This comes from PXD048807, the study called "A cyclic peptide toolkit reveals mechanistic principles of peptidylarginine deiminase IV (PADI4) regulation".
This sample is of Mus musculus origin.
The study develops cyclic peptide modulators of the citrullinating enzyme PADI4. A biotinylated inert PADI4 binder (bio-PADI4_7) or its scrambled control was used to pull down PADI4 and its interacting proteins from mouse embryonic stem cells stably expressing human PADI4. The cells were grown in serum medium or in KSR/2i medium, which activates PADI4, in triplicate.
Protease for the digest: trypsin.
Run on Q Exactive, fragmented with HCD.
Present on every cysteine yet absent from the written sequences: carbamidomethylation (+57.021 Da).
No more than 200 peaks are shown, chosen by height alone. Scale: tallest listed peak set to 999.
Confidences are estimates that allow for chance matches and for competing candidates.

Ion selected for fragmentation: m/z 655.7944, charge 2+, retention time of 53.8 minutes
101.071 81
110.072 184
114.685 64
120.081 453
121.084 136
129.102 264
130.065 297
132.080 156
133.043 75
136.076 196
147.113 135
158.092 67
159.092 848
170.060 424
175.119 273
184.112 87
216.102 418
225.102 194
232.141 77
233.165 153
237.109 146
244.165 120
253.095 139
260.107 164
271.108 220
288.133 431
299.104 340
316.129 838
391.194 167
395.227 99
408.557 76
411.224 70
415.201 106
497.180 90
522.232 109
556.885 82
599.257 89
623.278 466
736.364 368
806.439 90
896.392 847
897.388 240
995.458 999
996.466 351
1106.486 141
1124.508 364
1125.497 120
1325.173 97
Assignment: WEVCLTMSER [very strong, 99%]
Mods: only the fixed ones
Elemental formula: C55H87N15O18S2
Explained intensity: 57%
Bonds covered: 8 of 9
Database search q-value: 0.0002
From protein: DNA topoisomerase 2-alpha (Top2a, Q01320)
Species: Mus musculus
Peak annotations: 133.043 (immonium C(cam)), 158.092 (y1-NH3), 159.092 (immonium W), 175.119 (y1), 260.107 (internal VC), 288.133 (a2), 316.129 (b2), 391.194 (y3), 415.201 (b3), 522.232 (y4), 623.278 (y5), 736.364 (y6), 896.392 (y7), 897.388 (y7 iso1), 995.458 (y8), 996.466 (y8 iso1), 1106.486 (y9-H2O), 1124.508 (y9)